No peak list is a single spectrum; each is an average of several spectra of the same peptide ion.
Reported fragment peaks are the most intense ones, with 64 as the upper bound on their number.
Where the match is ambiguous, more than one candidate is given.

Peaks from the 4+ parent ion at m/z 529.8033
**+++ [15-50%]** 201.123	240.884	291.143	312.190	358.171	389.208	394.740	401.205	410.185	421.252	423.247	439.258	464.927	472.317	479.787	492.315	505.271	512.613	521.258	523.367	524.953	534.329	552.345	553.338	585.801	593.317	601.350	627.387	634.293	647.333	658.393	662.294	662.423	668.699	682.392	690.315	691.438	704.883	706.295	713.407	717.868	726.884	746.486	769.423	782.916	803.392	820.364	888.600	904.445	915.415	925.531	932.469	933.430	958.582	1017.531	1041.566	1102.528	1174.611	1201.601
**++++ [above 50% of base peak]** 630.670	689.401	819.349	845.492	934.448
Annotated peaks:
y4: 439.258
y5: 552.345
y6: 689.401
y7^2: 394.740
y8: 845.492
y8^2: 423.247
y9: 958.582
y9^2: 479.787
y17^3: 630.670
b14^2: 782.916
y4-18: 421.252
int. TGEI: 401.205
Proposed peptide: LIYRPDTGEILGVHILGLH
Certainty: 90%
Modified residues: none | Molecular formula: C98H158N26O26 | Monoisotopic mass: 2115.1841 Da | Intensity explained: 24% | Bond coverage: 7 of 18

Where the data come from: Material from Zea mays was analysed. The experiment used CID for fragmentation.